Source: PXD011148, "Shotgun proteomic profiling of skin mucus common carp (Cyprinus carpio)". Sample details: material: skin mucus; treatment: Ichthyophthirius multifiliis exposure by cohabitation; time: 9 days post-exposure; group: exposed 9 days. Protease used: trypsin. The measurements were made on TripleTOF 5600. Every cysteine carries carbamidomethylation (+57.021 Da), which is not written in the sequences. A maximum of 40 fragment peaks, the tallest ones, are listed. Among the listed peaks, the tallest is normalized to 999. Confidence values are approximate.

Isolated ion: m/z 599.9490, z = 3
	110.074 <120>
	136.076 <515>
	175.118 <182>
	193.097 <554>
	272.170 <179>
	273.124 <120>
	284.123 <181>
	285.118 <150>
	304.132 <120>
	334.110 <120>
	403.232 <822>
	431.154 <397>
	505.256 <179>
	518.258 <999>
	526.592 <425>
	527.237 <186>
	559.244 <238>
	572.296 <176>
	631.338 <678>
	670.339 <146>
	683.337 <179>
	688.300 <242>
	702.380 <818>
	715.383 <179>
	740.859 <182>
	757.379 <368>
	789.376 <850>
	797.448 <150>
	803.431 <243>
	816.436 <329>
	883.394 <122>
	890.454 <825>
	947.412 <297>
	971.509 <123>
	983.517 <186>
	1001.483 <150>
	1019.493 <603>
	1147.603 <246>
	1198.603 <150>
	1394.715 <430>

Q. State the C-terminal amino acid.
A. Arginine, i.e. R.

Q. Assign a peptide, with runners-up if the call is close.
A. GYPDAM(+15.99)KESTAIDLDR
Conf.: 99%

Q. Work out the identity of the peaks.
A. 175.118 = y1+ | 403.232 = y3+ | 518.258 = y4+ | 631.338 = y5+ | 702.380 = y6+ | 803.431 = y7+ | 890.454 = y8+ | 1019.493 = y9+ | 1147.603 = y10+ | 683.337 = y12++ | 740.859 = y13++ | 789.376 = y14++ | 273.124 = y2-NH3+ | 1001.483 = y9-H2O+ | 757.379 = y14-CH4SO++ | 193.097 = a2+ | 284.123 = internal PDA | 688.300 = internal PDAM(+15.99)KE | 136.076 = immonium Y

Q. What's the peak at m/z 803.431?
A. The peak at m/z 803.431 is y7+: the last 7 residues (TAIDLDR), charge 1+.

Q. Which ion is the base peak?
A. m/z 518.258 is y4+: the last 4 residues (DLDR), charge 1+.

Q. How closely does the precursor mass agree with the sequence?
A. Using the theoretical m/z of 599.9490, one obtains an error of +0.1 ppm.

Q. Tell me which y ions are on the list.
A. y1, y3, y4, y5, y6, y7, y8, y9, y10, y12, y13 and y14.